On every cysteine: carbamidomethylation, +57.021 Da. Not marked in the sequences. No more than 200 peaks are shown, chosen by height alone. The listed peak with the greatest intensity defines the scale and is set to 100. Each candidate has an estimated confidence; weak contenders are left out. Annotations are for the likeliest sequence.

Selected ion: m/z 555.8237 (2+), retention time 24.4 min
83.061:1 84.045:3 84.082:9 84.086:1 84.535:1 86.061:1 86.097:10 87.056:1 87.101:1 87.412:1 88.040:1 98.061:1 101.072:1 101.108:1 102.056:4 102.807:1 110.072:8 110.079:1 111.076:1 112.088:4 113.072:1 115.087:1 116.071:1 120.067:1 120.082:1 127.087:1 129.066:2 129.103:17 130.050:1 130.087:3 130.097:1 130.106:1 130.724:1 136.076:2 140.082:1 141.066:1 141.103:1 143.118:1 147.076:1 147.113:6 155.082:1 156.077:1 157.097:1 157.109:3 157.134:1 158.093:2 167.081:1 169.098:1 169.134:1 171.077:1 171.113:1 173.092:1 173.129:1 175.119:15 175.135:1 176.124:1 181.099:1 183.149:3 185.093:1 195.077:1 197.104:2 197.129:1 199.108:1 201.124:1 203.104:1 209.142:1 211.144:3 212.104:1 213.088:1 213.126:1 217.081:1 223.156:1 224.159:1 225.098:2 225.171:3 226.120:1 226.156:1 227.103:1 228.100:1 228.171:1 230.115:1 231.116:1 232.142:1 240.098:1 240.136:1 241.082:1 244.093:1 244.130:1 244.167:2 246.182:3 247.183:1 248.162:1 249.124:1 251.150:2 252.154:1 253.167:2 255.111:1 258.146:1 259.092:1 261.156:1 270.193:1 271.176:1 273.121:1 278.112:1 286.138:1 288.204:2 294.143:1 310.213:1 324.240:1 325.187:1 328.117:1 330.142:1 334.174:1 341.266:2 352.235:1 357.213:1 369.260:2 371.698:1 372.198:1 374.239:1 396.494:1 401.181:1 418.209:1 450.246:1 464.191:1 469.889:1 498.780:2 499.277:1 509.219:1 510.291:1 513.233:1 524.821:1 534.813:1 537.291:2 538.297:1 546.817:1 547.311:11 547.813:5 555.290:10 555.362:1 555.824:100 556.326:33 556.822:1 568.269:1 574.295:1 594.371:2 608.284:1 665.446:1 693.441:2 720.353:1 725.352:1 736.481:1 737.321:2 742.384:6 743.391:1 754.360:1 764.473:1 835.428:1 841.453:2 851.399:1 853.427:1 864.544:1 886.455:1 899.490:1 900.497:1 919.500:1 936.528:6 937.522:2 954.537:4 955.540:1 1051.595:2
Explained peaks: 175.119 y1+ +R, 418.209 y4+ +AGD, 574.295 y6+ +GV, 742.384 y8+ +PA, 371.698 y8++, 841.453 y9+ +V, 954.537 y10+ +L, 270.193 b2+ +RL, 369.260 b3+ +V, 594.371 b6+ +PAG, 693.441 b7+ +V, 764.473 b8+ +A, 936.528 b10+ +GD, 157.109 y1-H2O+, 158.093 y1-NH3+, 273.121 y2-NH3+, 330.142 y3-NH3+, 401.181 y4-NH3+, 725.352 y8-NH3+, 253.167 b2-NH3+, 352.235 b3-NH3+, 919.500 b10-NH3+, 341.266 a3+, 665.446 a7+, 736.481 a8+, 546.817 p-H2O++, 547.311 p-NH3++, 555.824 p++, 226.120 int PAG, 244.093 int AGD, 310.213 int LVP, 325.187 int VPAG, 86.097 imm(L/I), 88.040 imm(D), 112.088 imm(R-NH3), 87.101 imm(L/I) isotope, 176.124 y1+ isotope, 372.198 y8++ isotope, 547.813 p-NH3++ isotope, 556.326 p++ isotope, 743.391 y8+ isotope, 955.540 y10+ isotope
Best match: RLVPAGVAGDR [0.99]
Calculated monoisotopic mass: 1109.6305 Da
Mass error: +2.1 ppm
Share of listed intensity explained: 59%
Bond coverage: 8 of 10
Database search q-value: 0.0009
Protein match: Eukaryotic translation initiation factor 3 subunit J (EIF3J, Q5ZKA4)
Measured neutral mass: 1109.633 Da
Residues whose order the peaks leave open: P4-A5, G9-D10

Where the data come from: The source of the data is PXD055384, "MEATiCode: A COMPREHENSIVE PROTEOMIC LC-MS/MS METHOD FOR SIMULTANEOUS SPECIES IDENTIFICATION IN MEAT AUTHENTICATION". Sample details: extract: ammonium bicarbonate protein extract, tryptic digest. Digested with trypsin. Data were collected with HCD fragmentation on Q Exactive.